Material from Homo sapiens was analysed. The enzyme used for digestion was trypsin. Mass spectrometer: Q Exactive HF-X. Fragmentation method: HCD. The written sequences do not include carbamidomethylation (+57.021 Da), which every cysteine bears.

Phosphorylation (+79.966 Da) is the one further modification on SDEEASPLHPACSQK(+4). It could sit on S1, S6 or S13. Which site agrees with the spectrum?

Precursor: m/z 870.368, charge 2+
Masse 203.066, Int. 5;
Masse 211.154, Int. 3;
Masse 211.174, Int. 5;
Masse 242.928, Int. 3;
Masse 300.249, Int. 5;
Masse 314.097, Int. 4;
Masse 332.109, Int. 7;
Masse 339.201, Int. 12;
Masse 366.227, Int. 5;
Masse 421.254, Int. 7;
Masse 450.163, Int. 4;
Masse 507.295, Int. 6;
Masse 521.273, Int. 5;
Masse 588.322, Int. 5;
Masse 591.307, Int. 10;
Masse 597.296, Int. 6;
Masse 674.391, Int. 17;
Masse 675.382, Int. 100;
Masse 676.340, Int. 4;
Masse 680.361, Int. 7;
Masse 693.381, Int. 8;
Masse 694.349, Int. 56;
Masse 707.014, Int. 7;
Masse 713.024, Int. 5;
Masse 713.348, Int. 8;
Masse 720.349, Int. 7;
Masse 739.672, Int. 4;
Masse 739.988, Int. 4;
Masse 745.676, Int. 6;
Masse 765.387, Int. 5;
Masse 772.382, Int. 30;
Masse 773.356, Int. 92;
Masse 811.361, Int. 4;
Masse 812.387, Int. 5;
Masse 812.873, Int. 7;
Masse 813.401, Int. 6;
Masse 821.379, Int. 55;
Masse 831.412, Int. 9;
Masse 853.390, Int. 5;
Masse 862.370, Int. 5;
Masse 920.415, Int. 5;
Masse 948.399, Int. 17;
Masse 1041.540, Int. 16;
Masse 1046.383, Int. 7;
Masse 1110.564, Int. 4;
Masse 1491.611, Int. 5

site: S6 | peptide: SDEEAS(ph)PLHPACSQK(+4). With the modification on S6 there is a fit to b2 at 203.066 and b3 at 332.109; with it on S1 there is not. y6 at 694.349, y7 at 831.412 and y9 at 1041.540 can be explained by S6 but not by S13.

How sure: 99%
Labelled peaks: {"b2": 203.07, "b3-H2O": 314.10, "b3": 332.11, "y3": 366.23, "y9²⁺": 521.27, "y11-H3PO4²⁺": 591.31, "y5": 597.30, "y6-H2O": 676.34, "y6": 694.35, "y13-H3PO4²⁺": 720.35, "y7-H2O": 813.40, "precursor-H3PO4²⁺": 821.38, "y7": 831.41, "b9-H3PO4": 948.40, "y9": 1041.54, "b9": 1046.38, "y10-H3PO4": 1110.56, "b14-H3PO4": 1491.61}